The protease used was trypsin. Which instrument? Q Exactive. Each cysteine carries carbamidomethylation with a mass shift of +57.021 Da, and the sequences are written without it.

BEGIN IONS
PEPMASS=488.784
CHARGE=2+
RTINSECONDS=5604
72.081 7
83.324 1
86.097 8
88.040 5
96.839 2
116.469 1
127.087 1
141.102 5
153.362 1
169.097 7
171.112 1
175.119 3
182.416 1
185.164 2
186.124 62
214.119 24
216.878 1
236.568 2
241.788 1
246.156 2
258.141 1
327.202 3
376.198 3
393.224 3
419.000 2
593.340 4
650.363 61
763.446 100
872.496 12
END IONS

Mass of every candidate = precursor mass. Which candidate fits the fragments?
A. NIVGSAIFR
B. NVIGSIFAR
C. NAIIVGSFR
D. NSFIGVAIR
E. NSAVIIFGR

(B)

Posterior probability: 0.99
Fragment assignments: 72.081 [Imm-V], 86.097 [Imm-L/I], 171.112 [int(IG)], 175.119 [y1], 186.124 [a2], 214.119 [b2], 246.156 [y2], 327.202 [b3], 376.198 [y3-NH3], 393.224 [y3], 593.340 [y5], 650.363 [y6], 763.446 [y7]